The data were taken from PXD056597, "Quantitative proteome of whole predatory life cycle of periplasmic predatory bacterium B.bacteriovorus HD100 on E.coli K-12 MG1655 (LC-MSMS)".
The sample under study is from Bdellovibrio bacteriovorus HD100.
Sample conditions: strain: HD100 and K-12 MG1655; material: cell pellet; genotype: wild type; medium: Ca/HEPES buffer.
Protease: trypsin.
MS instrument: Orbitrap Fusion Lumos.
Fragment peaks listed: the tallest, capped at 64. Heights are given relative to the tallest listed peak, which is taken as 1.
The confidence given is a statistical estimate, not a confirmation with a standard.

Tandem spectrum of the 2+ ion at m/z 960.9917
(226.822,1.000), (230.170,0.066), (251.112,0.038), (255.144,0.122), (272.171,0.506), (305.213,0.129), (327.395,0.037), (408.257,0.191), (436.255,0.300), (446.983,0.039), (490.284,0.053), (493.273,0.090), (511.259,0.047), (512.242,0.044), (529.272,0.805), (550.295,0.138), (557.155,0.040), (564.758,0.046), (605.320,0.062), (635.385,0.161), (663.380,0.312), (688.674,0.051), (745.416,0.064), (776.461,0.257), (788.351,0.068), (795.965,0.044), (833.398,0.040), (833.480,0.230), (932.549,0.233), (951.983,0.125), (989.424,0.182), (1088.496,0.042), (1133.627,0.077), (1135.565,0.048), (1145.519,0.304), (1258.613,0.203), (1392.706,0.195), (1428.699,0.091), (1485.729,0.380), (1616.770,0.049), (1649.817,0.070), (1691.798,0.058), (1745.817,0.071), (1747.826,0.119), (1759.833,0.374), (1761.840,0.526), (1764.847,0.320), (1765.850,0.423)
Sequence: [TMTpro]-MGGLLGVSNGSDQEPR
Confidence in the match: 99%
Modifications: a TMTpro tag on the N-terminus | Formula: C73[13C]7H134N22[15N]2O28S | Precursor error: -0.4 ppm | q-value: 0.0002 | Protein's organism: Bdellovibrio bacteriovorus | Neutral mass: 1919.969 Da
Peaks accounted for:
ion	m/z
y2-NH3	255.14
y2	272.17
intact tag	305.21
a1	408.26
b1	436.26
b2	493.27
y4-H2O	511.26
y4-NH3	512.24
y4	529.27
b3	550.30
y11-NH3++	564.76
a4	635.39
b4	663.38
b5	776.46
y7	788.35
b6	833.48
b7	932.55
precursor-H2O++	951.98
y9	989.42
y10	1088.50
b9	1133.63
y11	1145.52
y12	1258.61
b12	1392.71
y14	1428.70
y15	1485.73
b14	1649.82